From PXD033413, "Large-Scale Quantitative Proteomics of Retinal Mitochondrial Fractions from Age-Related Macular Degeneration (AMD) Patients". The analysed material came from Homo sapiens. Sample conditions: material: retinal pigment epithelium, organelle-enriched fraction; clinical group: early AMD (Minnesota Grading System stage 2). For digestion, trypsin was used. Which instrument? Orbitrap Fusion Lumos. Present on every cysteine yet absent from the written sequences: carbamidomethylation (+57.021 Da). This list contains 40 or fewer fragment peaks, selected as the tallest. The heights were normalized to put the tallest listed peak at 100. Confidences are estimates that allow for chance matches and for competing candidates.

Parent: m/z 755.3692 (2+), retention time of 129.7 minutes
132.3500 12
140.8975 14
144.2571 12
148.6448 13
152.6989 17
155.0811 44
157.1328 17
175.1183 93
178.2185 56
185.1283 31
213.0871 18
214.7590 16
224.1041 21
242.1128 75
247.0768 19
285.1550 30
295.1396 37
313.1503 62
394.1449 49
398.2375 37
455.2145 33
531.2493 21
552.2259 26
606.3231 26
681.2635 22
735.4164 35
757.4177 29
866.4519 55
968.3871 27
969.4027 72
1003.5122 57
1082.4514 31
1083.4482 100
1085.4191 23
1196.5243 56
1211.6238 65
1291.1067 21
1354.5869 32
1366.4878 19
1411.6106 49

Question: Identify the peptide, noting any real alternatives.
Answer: MDFIHMAQFLTR
Estimated confidence: high
Other possibilities: none

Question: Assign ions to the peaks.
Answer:
175.1183: y1
735.4164: y6
866.4519: y7
1003.5122: y8
247.0768: b2
394.1449: b3

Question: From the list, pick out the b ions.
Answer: b2 and b3.